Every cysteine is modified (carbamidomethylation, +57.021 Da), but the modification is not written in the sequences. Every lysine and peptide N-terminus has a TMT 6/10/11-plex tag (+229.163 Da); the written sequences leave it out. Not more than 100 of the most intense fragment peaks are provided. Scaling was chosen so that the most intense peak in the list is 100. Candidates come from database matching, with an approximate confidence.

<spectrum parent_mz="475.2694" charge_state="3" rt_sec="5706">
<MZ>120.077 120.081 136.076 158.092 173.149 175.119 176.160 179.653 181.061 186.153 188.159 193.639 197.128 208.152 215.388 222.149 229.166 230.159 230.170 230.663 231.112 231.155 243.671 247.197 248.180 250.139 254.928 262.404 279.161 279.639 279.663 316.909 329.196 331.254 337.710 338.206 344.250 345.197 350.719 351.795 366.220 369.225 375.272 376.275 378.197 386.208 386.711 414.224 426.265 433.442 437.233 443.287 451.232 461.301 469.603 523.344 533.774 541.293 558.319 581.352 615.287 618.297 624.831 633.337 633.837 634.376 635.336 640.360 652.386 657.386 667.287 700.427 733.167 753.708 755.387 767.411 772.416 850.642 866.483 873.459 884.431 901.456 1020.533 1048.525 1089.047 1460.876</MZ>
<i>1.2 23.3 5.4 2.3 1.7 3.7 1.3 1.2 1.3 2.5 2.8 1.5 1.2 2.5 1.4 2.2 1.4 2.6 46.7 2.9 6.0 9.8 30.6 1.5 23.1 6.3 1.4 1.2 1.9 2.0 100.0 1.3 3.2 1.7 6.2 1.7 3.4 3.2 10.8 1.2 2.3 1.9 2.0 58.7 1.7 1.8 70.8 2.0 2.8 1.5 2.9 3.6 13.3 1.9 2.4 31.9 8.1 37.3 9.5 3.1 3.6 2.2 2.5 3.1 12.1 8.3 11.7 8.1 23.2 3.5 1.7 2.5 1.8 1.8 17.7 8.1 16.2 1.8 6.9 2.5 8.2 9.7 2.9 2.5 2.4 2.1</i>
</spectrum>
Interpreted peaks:
| m/z | ion |
|---|---|
| 120.081 | immonium F |
| 193.639 | b1++ |
| 222.149 | b2++ |
| 230.170 | cleaved tag |
| 279.663 | b3++ |
| 329.196 | b4++ |
| 376.275 | y1+ |
| 378.197 | b5-NH3++ |
| 386.711 | b5++ |
| 426.265 | b2-NH3+ |
| 443.287 | b2+ |
| 451.232 | b6++ |
| 523.344 | y2+ |
| 541.293 | b3-NH3+ |
| 558.319 | b3+ |
| 634.376 | y3-H2O+ |
| 640.360 | b4-NH3+ |
| 652.386 | y3+ |
| 657.386 | b4+ |
| 755.387 | b5-NH3+ |
| 767.411 | y4+ |
| 772.416 | b5+ |
| 866.483 | y5+ |
| 873.459 | a6+ |
| 884.431 | b6-NH3+ |
| 901.456 | b6+ |
| 1020.533 | a7+ |
| 1048.525 | b7+ |
Top candidate: RGDVDEFK - 0.99
Modifications: only the fixed ones | Molecular formula: C57[13C]8H104N14[15N]2O19 | Monoisotopic mass: 1422.7873 Da | Error: -0.6 ppm | Matched intensity: 70% | Bond coverage: 7 of 7 | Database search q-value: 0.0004 | Source protein: Protein FAM118B (FAM118B, Q9BPY3) | Protein's organism: Homo sapiens | Precursor neutral mass: 1422.786 Da | Order not fixed by the main ion series: none

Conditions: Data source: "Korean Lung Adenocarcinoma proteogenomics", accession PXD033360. Taxonomy: Homo sapiens. Sample conditions: material: lung tissue; clinical group: never-smoker lung adenocarcinoma without EGFR or ALK alteration; extract: tryptic peptides, high-pH reversed-phase fraction, global proteome; fraction: 2. Digested with trypsin. Note that the data were acquired on Q Exactive with HCD fragmentation.